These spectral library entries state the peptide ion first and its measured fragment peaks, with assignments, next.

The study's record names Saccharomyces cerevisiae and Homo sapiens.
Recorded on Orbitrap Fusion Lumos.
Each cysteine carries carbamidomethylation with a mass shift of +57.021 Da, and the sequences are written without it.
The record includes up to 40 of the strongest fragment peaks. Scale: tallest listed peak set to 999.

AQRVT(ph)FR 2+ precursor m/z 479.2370
> 430.249 : 999 <p-H3PO4++>
> 152.057 : 367
> 136.062 : 267
> 312.049 : 93
> 112.050 : 60
> 322.187 : 57 <y2+>
> 461.781 : 43
> 538.312 : 43 <b5-H3PO4+>
> 175.119 : 39 <y1+>
> 496.837 : 37
> 97.028 : 37
> 685.376 : 35 <b6-H3PO4+>
> 439.254 : 34
> 129.102 : 31
> 412.732 : 31
> 504.290 : 31 <y4-H3PO4+>
> 421.733 : 28
> 388.148 : 25
> 250.093 : 25
> 856.892 : 23
> 330.058 : 23
> 643.370 : 23
> 276.122 : 23
> 424.072 : 22
> 497.791 : 22
> 497.833 : 22
> 147.113 : 20
> 322.012 : 20
> 290.219 : 20
> 633.848 : 19
> 930.205 : 19
> 259.107 : 18
> 282.924 : 18
> 130.086 : 17
> 228.968 : 17
> 112.087 : 17 <imm R-NH3>
> 615.842 : 17
> 235.656 : 17
> 176.532 : 16
> 133.686 : 16
Probability: 0.99

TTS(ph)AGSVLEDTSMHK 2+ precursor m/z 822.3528
> 960.444 : 999 <y8+>
> 672.315 : 840 <y13-H3PO4++>
> 1203.563 : 673 <y11+>
> 764.356 : 671
> 847.359 : 565 <y7+>
> 1059.512 : 418 <y9+>
> 1146.544 : 362 <y10+>
> 718.316 : 356 <y6+>
> 152.056 : 346
> 603.291 : 270 <y5+>
> 1274.601 : 254 <y12+>
> 568.272 : 217
> 136.061 : 208
> 284.171 : 201 <y2+>
> 1343.622 : 191 <y13-H3PO4+>
> 382.171 : 181
> 254.113 : 173
> 343.160 : 155 <b4-H3PO4+>
> 773.362 : 152 <p-H3PO4++>
> 755.850 : 139
> 312.049 : 136
> 713.831 : 135
> 469.204 : 130
> 681.354 : 124
> 267.108 : 123
> 272.124 : 123 <b3-H3PO4+>
> 203.102 : 120 <b2+>
> 942.429 : 120 <y8-H2O+>
> 663.311 : 119
> 266.160 : 116 <y2-H2O+>
> 198.087 : 114
> 744.339 : 114
> 147.112 : 111 <y1+>
> 744.003 : 110
> 175.107 : 109 <a2+>
> 502.243 : 108 <y4+>
> 755.353 : 96
> 711.347 : 93
> 178.273 : 91
> 366.177 : 89
Probability: 0.99

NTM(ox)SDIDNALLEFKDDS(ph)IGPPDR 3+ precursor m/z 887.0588
> 1100.528 : 999 <y20-H3PO4++ isotope>
> 541.273 : 787 <y5+>
> 1149.018 : 677 <y20++>
> 991.443 : 577 <y17++>
> 1100.028 : 576 <y20-H3PO4++>
> 848.726 : 566
> 942.464 : 529 <y17-H3PO4++>
> 953.438 : 524 <y9-H3PO4+>
> 175.118 : 500 <y1+>
> 216.097 : 490 <b2+>
> 933.929 : 483 <y16++>
> 1174.046 : 450
> 974.474 : 436
> 484.249 : 436 <y4+>
> 1141.544 : 433
> 1047.990 : 428 <y18++>
> 215.138 : 421
> 1357.637 : 415 <y12-H3PO4+>
> 694.842 : 384
> 401.216 : 381
> 1051.404 : 380 <y9+>
> 942.954 : 364 <y17-H3PO4++ isotope>
> 862.639 : 363
> 1228.591 : 356 <y11-H3PO4+>
> 659.324 : 347
> 281.112 : 329
> 784.850 : 324 <y13++>
> 302.150 : 321
> 654.356 : 308 <y6+>
> 188.102 : 302 <a2+>
> 1056.509 : 296 <y19-H3PO4++>
> 623.807 : 283
> 1222.526 : 277 <y21++>
> 1326.563 : 275 <y11+>
> 843.049 : 269
> 899.424 : 267
> 723.850 : 265
> 1203.563 : 246
> 1229.566 : 241
> 1020.495 : 240
Probability: 0.99

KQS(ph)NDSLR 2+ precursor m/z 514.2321
> 465.244 : 999 <p-H3PO4++>
> 673.325 : 404 <y6-H3PO4+>
> 129.102 : 343
> 801.385 : 307 <y7-H3PO4+>
> 456.731 : 274
> 464.765 : 180
> 505.719 : 148 <p-NH3++>
> 604.306 : 146 <y5+>
> 474.249 : 132
> 375.235 : 122 <y3+>
> 175.119 : 95 <y1+>
> 784.358 : 91
> 178.275 : 90
> 771.303 : 89 <y6+>
> 417.922 : 75
> 240.134 : 66 <b2-NH3+>
> 257.160 : 65 <b2+>
> 783.374 : 63
> 448.222 : 59
> 495.778 : 58
> 497.215 : 55
> 447.723 : 52
> 496.819 : 51
> 147.113 : 49
> 496.714 : 49
> 392.189 : 46
> 288.202 : 46 <y2+>
> 222.124 : 45
> 239.150 : 44 <b2-H2O+>
> 488.199 : 44
> 691.343 : 42
> 882.340 : 41 <y7-NH3+>
> 460.544 : 41
> 255.108 : 41
> 202.131 : 36
> 413.846 : 36
> 495.175 : 36
> 129.098 : 35
> 158.964 : 35
> 101.107 : 34 <a1+>
Probability: 0.99

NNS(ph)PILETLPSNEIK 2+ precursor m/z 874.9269
> 687.367 : 999 <y6+>
> 1143.626 : 602 <y10+>
> 1030.543 : 527 <y9+>
> 858.438 : 473
> 901.500 : 431 <y8+>
> 857.453 : 308
> 1353.762 : 303 <y12+>
> 298.115 : 252 <b3-H3PO4+>
> 396.092 : 211 <b3+>
> 280.166 : 208
> 800.451 : 196 <y7+>
> 712.397 : 174 <y13-H3PO4++ isotope>
> 175.119 : 155
> 428.178 : 117 <int PSNE>
> 711.896 : 117 <y13-H3PO4++>
> 229.093 : 101 <b2+>
> 621.335 : 98 <b6-H3PO4+>
> 701.351 : 96
> 178.270 : 91
> 541.263 : 91 <int PSNEI>
> 183.149 : 87 <int PI-CO>
> 606.229 : 85 <b5+>
> 260.197 : 84 <y2+>
> 588.266 : 83
> 578.234 : 80 <a5+>
> 281.088 : 74
> 1012.531 : 74 <y9-H2O+>
> 677.886 : 72
> 491.226 : 71 <int S(ph)PIL>
> 463.231 : 68
> 815.430 : 65
> 378.142 : 63 <int S(ph)PI>
> 147.113 : 63 <y1+>
> 833.440 : 63
> 604.310 : 61
> 670.346 : 60 <y6-NH3+>
> 211.144 : 60 <int PI>
> 503.282 : 58 <y4+>
> 669.357 : 56 <y6-H2O+>
> 1422.781 : 55 <y13-H3PO4+>
Probability: 0.99